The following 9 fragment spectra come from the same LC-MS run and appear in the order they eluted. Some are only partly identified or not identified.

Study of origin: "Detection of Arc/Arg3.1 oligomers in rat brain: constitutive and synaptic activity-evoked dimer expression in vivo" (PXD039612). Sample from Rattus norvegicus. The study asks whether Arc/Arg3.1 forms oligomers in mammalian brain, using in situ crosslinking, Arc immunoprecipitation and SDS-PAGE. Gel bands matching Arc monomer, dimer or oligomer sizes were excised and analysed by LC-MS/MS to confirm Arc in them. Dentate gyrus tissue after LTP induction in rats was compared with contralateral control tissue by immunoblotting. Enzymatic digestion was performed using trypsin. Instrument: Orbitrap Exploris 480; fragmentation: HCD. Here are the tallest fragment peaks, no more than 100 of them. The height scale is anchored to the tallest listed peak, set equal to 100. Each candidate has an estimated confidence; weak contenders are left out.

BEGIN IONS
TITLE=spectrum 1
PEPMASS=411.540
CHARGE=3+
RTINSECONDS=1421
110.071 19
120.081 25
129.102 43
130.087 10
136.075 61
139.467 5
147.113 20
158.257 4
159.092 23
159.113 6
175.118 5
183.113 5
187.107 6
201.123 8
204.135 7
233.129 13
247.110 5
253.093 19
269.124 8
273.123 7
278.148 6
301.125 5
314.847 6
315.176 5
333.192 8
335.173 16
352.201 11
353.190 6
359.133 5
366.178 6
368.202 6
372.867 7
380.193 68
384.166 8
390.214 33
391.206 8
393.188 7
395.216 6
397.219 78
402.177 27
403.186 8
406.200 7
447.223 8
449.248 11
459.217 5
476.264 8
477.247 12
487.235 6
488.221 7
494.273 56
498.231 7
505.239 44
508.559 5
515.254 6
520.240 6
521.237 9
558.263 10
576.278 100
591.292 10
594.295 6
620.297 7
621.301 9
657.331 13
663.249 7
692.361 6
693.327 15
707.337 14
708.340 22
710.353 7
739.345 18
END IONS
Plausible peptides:
* KPGNPYAN[Deamidated]GWK (99%)
Mods: deamidation on N8 | Formula: C57H81N15O16 | Protein's organism: Rattus norvegicus
Marked peaks:
147.113,y_1
333.192,y_2
390.214,y_3
505.239,y_4
576.278,y_5
739.345,y_6
397.219,b_4
494.273,b_5
657.331,b_6
129.102,y_1-H2O
130.087,y_1-NH3
380.193,b_4-NH3
476.264,b_5-H2O
477.247,b_5-NH3
269.124,int(PGN)
359.133,int(N[Deamidated]GW)
366.178,int(PGNP)
136.075,Y immonium
159.092,W immonium

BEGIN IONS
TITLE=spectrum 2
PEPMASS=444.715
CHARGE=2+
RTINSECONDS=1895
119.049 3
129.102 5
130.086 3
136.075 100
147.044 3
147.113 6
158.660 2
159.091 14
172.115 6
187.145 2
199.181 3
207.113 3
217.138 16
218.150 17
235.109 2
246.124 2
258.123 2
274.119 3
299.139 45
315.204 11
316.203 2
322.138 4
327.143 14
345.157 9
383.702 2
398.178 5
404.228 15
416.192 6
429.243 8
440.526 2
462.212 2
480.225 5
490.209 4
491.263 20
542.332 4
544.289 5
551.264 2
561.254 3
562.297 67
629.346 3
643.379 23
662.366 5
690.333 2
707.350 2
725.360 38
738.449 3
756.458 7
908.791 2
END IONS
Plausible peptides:
* YYASWAK (99%)
Mods: none | Formula: C44H57N9O11
Marked peaks:
147.113,y_1
218.150,y_2
404.228,y_3
491.263,y_4
562.297,y_5
725.360,y_6
129.102,y_1-H2O
130.086,y_1-NH3
544.289,y_5-H2O
707.350,y_6-H2O
299.139,a_2
207.113,int(YA-CO)
235.109,int(YA)
246.124,int(SW-CO)
258.123,int(WA)
274.119,int(SW)
322.138,int(YAS)
327.143,int(ASW-H2O)
345.157,int(ASW)
416.192,int(ASWA)
136.075,Y immonium
159.091,W immonium

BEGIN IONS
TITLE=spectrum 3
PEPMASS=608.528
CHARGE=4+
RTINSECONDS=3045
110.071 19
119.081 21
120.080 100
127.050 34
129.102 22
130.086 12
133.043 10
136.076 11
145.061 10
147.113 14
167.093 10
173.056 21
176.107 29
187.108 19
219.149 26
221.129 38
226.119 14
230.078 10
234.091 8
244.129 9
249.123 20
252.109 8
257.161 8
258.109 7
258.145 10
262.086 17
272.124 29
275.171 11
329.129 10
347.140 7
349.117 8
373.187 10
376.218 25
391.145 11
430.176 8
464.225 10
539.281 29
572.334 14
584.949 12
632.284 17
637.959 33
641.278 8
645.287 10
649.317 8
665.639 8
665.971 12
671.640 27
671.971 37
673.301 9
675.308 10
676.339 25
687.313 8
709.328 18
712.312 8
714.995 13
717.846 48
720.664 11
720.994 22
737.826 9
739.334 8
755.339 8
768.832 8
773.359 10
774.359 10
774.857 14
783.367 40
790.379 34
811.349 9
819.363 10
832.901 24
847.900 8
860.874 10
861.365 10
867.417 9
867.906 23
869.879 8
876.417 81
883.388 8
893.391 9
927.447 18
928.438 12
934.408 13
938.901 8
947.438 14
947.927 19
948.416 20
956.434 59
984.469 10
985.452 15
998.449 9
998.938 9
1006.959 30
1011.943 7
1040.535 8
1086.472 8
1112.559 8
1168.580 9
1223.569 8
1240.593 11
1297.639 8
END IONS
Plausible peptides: unidentified

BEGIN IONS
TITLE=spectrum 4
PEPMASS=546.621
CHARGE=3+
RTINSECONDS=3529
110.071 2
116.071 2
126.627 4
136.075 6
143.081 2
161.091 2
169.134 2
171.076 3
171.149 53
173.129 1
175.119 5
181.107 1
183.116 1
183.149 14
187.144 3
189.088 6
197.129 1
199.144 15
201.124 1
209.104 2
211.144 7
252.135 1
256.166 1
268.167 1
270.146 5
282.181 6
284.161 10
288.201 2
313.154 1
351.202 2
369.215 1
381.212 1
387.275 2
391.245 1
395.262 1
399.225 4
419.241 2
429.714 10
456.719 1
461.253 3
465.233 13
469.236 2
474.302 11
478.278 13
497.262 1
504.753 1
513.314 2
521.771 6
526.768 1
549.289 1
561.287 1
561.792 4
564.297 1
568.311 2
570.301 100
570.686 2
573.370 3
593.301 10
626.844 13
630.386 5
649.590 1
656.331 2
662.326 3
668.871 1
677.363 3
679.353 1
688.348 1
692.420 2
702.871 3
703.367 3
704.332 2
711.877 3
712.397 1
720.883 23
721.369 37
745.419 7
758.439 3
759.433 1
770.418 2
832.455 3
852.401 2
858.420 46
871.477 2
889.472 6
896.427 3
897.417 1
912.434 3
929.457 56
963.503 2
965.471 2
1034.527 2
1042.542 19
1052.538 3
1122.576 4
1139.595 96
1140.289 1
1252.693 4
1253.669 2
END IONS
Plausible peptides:
* VTVNTAYGSN[Deamidated]GVSVLR (90%)
Mods: deamidation on N10 | Formula: C70H116N20O25 | Protein's organism: Rattus norvegicus
Marked peaks:
175.119,y_1
288.201,y_2
387.275,y_3
474.302,y_4
573.370,y_5
630.386,y_6
745.419,y_7
832.455,y_8
889.472,y_9
1052.538,y_10
526.768,y_10^2+
201.124,b_2
871.477,y_9-H2O
1034.527,y_10-H2O
183.116,b_2-H2O
282.181,b_3-H2O
497.262,b_5-H2O
568.311,b_6-H2O
173.129,a_2
136.075,Y immonium

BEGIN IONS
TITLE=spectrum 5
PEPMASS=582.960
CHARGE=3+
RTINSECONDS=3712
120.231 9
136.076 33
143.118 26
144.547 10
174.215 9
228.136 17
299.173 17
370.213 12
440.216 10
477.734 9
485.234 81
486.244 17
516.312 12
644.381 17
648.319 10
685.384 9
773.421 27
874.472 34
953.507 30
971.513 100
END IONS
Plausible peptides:
* [Carbamidomethyl]-IGAADYQPTEQDILR (75%)
Marked peaks:
516.312,y_4
644.381,y_5
773.421,y_6
874.472,y_7
971.513,y_8
228.136,b_2
299.173,b_3
370.213,b_4
485.234,b_5
953.507,y_8-H2O
143.118,a_1
136.076,Y immonium

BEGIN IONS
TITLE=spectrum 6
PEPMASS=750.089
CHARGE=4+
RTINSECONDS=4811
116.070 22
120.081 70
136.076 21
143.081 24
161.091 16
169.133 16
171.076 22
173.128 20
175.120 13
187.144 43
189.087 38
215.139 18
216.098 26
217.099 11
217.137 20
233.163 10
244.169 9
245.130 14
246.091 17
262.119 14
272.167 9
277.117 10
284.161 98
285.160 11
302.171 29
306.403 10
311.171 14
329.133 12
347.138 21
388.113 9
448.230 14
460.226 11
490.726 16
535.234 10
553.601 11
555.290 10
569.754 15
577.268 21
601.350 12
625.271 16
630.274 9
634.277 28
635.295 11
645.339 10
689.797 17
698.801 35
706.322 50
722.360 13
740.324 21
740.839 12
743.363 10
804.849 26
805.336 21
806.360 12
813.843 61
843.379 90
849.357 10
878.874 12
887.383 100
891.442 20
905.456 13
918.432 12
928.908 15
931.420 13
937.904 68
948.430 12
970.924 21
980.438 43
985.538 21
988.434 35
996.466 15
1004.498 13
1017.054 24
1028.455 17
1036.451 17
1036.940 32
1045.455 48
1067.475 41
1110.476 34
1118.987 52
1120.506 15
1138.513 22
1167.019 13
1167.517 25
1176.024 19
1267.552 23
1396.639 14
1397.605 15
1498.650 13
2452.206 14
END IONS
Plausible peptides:
* STLMNTLFNTTFETEEASHHEEC[Propionamide]VR (75%)
Marked peaks:
175.120,y_1
448.230,y_3
577.268,y_4
706.322,y_5
843.379,y_6
980.438,y_7
490.726,y_7^2+
1067.475,y_8
1138.513,y_9
569.754,y_9^2+
1267.552,y_10
634.277,y_10^2+
698.801,y_11^2+
813.843,y_13^2+
887.383,y_14^2+
937.904,y_15^2+
988.434,y_16^2+
1045.455,y_17^2+
1118.987,y_18^2+
189.087,b_2
302.171,b_3
1120.506,y_9-H2O
625.271,y_10-H2O^2+
689.797,y_11-H2O^2+
740.324,y_12-H2O^2+
804.849,y_13-H2O^2+
805.336,y_13-NH3^2+
878.874,y_14-NH3^2+
928.908,y_15-H2O^2+
1036.451,y_17-H2O^2+
1036.940,y_17-NH3^2+
1110.476,y_18-NH3^2+
1167.019,y_19-NH3^2+
1396.639,y_23-NH3^2+
171.076,b_2-H2O
284.161,b_3-H2O
743.363,b_7-H2O
891.442,b_8-NH3
1004.498,b_9-H2O
161.091,a_2
187.144,int(TL-CO)
215.139,int(TL)
216.098,int(NT)
217.137,int(LM-CO)
245.130,int(LM)
246.091,int(MN)
262.119,int(FN)
277.117,int(FE)
347.138,int(MNT)
460.226,int(TLMN)
120.081,F immonium
1167.517,y_19-NH3^2+ iso1

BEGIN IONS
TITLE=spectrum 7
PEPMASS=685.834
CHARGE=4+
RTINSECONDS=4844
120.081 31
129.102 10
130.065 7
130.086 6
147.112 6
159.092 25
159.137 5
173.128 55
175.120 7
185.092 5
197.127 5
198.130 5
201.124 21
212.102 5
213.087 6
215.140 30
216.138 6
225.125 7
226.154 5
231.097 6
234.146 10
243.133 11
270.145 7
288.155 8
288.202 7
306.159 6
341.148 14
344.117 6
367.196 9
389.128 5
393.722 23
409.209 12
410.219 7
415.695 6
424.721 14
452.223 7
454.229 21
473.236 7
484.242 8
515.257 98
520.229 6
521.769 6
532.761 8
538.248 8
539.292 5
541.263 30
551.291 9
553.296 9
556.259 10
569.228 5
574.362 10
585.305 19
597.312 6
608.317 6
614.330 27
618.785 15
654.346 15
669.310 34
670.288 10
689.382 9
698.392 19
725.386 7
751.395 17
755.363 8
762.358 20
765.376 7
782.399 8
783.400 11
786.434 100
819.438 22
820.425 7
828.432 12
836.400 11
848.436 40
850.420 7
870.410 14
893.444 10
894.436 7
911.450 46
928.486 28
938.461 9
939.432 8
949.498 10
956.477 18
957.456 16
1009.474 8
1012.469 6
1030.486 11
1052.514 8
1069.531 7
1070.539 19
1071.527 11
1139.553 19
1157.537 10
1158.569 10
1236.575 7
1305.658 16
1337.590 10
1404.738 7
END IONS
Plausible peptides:
* EIEPKPDFIFWTGDDTPHVPNER via the M+1 peak (99%)
Mods: none | Formula: C125H179N31O39
Marked peaks:
175.120,y_1
515.257,y_4
614.330,y_5
751.395,y_6
848.436,y_7
424.721,y_7^2+
949.498,y_8
532.761,y_9^2+
1236.575,y_11
618.785,y_11^2+
1337.590,y_12
669.310,y_12^2+
762.358,y_13^2+
1305.658,y_22^2+
243.133,b_2
956.477,b_8
367.196,y_6-H2O^2+
957.456,y_16-NH3^2+
225.125,b_2-H2O
938.461,b_8-H2O
939.432,b_8-NH3
1052.514,b_9-NH3
215.140,a_2
928.486,a_8
341.148,int(PNE)
585.305,int(PKPDF)
698.392,int(PKPDFI)
120.081,F immonium
159.092,W immonium

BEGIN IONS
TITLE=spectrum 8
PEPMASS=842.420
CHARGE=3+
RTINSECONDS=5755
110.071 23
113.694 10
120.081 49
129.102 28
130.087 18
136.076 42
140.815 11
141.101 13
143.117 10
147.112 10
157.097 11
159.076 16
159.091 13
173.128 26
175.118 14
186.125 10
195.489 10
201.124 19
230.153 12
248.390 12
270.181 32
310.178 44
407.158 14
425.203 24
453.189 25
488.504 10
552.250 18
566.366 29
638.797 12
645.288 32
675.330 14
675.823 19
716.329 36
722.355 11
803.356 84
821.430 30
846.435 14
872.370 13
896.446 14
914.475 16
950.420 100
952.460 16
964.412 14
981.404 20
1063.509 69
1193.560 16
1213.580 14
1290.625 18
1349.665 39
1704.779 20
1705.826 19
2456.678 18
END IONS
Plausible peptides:
* VGLVEWHPTTN[Deamidated]NILFSAGYDYK (65%)
* VGLVEWHPTTNN[Deamidated]ILFSAGYDYK (25%)
The peaks do not settle the modification site.
Protein's organism: Rattus norvegicus
Marked peaks (first sequence):
147.112,y_1
310.178,y_2
425.203,y_3
645.288,y_5
716.329,y_6
803.356,y_7
950.420,y_8
1063.509,y_9
1290.625,y_11
1704.779,y_15
1213.580,y_21^2+
157.097,b_2
270.181,b_3
821.430,b_7
1349.665,b_12
675.330,b_12^2+
130.087,y_1-NH3
1705.826,b_15-NH3
896.446,b_16-H2O^2+
129.102,a_2
159.076,int(SA)
407.158,int(AGYD)
453.189,int(EWH)
110.071,H immonium
120.081,F immonium
136.076,Y immonium
159.091,W immonium

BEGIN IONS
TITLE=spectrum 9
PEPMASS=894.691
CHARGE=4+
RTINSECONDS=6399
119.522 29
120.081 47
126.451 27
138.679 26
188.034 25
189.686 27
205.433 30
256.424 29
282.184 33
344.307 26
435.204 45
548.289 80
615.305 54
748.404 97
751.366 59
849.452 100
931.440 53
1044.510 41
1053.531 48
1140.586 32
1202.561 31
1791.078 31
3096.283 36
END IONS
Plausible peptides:
* [Carbamidomethyl]-KLADQC[Carbamidomethyl]TGLQGFLVFHSFGGGTGSGFTSLLMER (30%)
* K[Carbamidomethyl]LADQC[Carbamidomethyl]TGLQGFLVFHSFGGGTGSGFTSLLMER (5%)
The peaks do not settle the modification site.
Marked peaks (first sequence):
435.204,y_3
548.289,y_4
748.404,y_6
849.452,y_7
1053.531,y_9
1140.586,y_10
931.440,b_8
1044.510,b_9
615.305,b_11^2+
282.184,b_2-NH3
120.081,F immonium